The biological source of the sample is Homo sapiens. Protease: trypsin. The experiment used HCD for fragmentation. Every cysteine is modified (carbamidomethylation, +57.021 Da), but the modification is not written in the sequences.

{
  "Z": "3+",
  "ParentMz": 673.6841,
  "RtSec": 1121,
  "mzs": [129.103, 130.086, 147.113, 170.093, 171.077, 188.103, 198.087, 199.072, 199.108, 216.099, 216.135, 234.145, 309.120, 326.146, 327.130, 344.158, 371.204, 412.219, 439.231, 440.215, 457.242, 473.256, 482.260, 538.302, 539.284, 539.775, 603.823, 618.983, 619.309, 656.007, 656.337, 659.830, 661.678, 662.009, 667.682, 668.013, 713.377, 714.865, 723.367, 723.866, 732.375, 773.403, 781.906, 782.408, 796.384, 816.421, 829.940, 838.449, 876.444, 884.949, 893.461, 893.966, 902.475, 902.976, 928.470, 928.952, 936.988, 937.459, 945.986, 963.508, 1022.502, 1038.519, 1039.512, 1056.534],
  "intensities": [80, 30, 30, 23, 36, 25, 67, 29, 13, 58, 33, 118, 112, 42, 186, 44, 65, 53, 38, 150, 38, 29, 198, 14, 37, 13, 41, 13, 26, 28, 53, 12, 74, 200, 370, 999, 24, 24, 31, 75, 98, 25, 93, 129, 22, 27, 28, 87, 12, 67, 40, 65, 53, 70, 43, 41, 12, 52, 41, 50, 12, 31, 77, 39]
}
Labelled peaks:
ion	m/z
y1-H2O	129.103
y1-NH3	130.086
y1	147.113
a2	188.103
b2-H2O	198.087
b2-NH3	199.072
b2	216.099
y2-H2O	216.135
y2	234.145
b3-H2O	326.146
b3-NH3	327.130
b3	344.158
y3	371.204
b4-H2O	439.231
b4-NH3	440.215
b4	457.242
y8-H2O++	473.256
y8++	482.260
b5-H2O	538.302
b5-NH3	539.284
y9++	539.775
y10++	603.823
y11-NH3++	659.830
p-H2O+++	667.682
p-NH3+++	668.013
y6	713.377
y12-NH3++	723.866
y12++	732.375
y13++	781.906
y13++ M+1	782.408
b7-NH3	796.384
y14-NH3++	829.940
y14++	838.449
b15-NH3++	884.949
b15++	893.461
y15-NH3++	893.966
y15++	902.475
y15++ M+1	902.976
y16-H2O++	936.988
y16++	945.986
y8	963.508
b9-H2O	1038.519
b9-NH3	1039.512
b9	1056.534
Best hit: QSQLVQEKDHLRGEHSK
ID confidence: 99%
Also possible: none
PTMs: none; Precursor error: +0.6 ppm; Bonds covered: 12 of 16; Protein match: Alpha-taxilin (TXLNA, P40222); Location: 217-233; Measured neutral mass: 2018.030 Da